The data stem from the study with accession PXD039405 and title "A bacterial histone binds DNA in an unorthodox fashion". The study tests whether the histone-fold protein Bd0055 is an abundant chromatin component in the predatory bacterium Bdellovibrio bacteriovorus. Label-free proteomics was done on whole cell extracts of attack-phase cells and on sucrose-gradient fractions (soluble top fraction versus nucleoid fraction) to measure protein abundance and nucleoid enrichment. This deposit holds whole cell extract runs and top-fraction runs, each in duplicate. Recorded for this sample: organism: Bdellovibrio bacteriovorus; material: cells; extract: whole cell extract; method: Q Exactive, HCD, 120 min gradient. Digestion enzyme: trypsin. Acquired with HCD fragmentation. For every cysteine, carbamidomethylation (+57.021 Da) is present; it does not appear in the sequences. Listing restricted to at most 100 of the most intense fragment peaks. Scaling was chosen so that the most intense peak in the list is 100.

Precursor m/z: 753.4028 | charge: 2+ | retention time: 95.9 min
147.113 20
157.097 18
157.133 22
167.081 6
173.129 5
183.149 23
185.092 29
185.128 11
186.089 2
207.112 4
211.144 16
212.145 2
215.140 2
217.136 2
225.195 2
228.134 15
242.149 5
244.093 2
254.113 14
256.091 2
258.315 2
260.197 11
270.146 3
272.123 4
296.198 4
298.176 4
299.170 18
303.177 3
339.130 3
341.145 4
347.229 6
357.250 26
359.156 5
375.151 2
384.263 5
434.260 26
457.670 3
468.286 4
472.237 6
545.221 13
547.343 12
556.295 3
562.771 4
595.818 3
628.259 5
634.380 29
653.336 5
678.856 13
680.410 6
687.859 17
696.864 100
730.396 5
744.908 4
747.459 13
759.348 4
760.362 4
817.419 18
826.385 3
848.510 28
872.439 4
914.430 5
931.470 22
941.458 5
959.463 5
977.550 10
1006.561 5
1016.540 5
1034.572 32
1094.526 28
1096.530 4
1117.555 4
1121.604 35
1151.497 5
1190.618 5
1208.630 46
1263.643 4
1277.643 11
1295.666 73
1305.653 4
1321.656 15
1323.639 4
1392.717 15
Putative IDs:
* IPSSSGETLSLSSLK	90%
Error: -4.9 ppm; Matched intensity: 69%; Source protein: thioredoxin-dependent peroxiredoxin (B9G79_10015, A0A1Z3N8U6); Protein positions: 16-30; Protein's organism: Bdellovibrio bacteriovorus; Precursor neutral mass: 1504.791 Da; Residues whose order the peaks leave open: none
Fragment matches: {"147.11": "y1", "157.10": "int PS-28", "167.08": "int PS-18", "183.15": "a2", "185.09": "int PS", "211.14": "b2", "215.14": "int TL", "254.11": "int PSS-18", "260.20": "y2", "272.12": "int PSS", "298.18": "b3", "347.23": "y3", "359.16": "int PSSS", "375.15": "int SGET", "434.26": "y4", "472.24": "b5", "545.22": "int PSSSGE", "547.34": "y5", "595.82": "y12-18^2+", "634.38": "y6", "687.86": "y14-18^2+", "696.86": "y14^2+", "747.46": "y7", "759.35": "b8", "848.51": "y8", "872.44": "b9", "931.47": "a10", "941.46": "b10-18", "959.46": "b10", "977.55": "y9", "1034.57": "y10", "1121.60": "y11", "1190.62": "y12-18", "1208.63": "y12", "1277.64": "y13-18", "1295.67": "y13", "1392.72": "y14"}